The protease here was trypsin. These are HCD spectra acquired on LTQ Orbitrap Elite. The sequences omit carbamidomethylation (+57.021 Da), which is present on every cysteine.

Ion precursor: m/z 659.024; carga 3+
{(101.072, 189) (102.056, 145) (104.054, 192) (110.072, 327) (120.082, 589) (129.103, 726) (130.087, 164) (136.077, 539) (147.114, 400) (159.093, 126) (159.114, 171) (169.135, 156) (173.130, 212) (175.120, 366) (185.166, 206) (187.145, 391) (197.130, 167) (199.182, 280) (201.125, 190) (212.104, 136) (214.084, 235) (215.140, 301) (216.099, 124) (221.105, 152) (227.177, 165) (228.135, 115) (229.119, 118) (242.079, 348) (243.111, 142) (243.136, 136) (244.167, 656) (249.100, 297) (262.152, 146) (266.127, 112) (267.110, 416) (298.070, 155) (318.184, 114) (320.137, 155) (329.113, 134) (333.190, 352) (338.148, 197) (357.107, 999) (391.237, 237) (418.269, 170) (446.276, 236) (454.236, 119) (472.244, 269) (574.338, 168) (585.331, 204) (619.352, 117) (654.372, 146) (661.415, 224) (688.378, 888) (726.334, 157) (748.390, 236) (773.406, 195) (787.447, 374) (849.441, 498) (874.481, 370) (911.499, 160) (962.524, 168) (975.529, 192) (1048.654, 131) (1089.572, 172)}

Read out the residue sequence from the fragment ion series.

Precursor m/z 659.024 at 3+ works out to 1974.050 Da neutral mass.

The y-ion series, read from the C-terminus, with a start of 19.018 (water plus a proton):
y1 175.120: +156.102 = R
y2 262.152: +87.032 = S
y3 333.190: +71.038 = A
y4 446.276: +113.086 = L/I
y5 574.338: +128.062 = Q
y6 688.378: +114.040 = N
y7 787.447: +99.069 = V
y8 874.481: +87.034 = S
y9 975.529: +101.048 = T
y10 1089.572: +114.043 = N
Difference between MH+ and the last y ion: 885.49 = a gap (residues unknown)

b-ion series, N-terminus onward, starting at 1.007 (a proton):
b? 472.244: +471.237 = a gap (residues unknown)
b? 585.331: +113.087 = L/I
b? 773.406: +188.075 = a gap, perhaps G + M, or S + T

The complement of y 1089.572 lies 113.09 from b 773.406: L/I

The steps fix {471.237}L{188.075}LNTSVNQLASR, where a mass stands for residues that they leave open. L is written for L/I.

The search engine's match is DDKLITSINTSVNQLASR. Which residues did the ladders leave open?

DDKL accounts for the 471.237 gap (calc. 471.233).
TS accounts for the 188.075 gap (calc. 188.080).
The peptide's calculated mass is 1974.038 Da.

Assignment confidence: secure
Annotated peaks:
m/z 101.072: immonium Q
m/z 175.120: y1+
m/z 262.152: y2+
m/z 333.190: y3+
m/z 446.276: y4+
m/z 454.236: b4-H2O+
m/z 472.244: b4+
m/z 574.338: y5+
m/z 585.331: b5+
m/z 688.378: y6+
m/z 773.406: b7+
m/z 787.447: y7+
m/z 874.481: y8+
m/z 975.529: y9+
m/z 1089.572: y10+